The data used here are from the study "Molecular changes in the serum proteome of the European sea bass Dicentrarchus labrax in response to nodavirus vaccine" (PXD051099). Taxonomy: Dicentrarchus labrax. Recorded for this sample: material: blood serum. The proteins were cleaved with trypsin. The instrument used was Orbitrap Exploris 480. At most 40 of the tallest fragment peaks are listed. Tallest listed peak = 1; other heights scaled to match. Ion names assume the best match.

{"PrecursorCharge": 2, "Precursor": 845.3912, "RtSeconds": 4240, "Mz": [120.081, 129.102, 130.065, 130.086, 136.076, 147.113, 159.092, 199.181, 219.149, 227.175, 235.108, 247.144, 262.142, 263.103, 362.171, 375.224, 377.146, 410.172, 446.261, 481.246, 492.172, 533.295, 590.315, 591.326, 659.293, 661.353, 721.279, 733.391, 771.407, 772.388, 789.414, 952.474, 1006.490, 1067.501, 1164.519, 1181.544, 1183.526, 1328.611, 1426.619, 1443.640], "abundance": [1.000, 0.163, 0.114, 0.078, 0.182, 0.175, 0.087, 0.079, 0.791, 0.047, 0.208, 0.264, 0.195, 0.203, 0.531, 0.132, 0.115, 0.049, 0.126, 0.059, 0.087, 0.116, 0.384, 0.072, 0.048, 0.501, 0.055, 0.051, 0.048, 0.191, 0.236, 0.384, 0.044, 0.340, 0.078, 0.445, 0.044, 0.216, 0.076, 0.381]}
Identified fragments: 147.113 y1; 262.142 y2; 375.224 y3; 446.261 y4; 533.295 y5; 590.315 y6; 661.353 y7; 789.414 y8; 952.474 y9; 1067.501 y10; 1181.544 y11; 1328.611 y12; 1443.640 y13; 247.144 b2; 362.171 b3; 129.102 y1-H2O; 130.086 y1-NH3; 771.407 y8-H2O; 772.388 y8-NH3; 1164.519 y11-NH3; 1426.619 y13-NH3; 721.279 b6-NH3; 219.149 a2; 235.108 internal FD-CO; 263.103 internal FD; 377.146 internal DFN; 410.172 internal FDF; 492.172 internal DFND; 120.081 immonium F; 136.076 immonium Y
Candidate: VFDFNDYQAGSALDK
Match confidence: very high
Modified residues: none; Calculated mass: 1688.7682 Da; Precursor mass error: -0.2 ppm; Explained intensity: 92%; Backbone bonds with an ion: 13 of 14; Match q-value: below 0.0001; Neutral mass: 1688.768 Da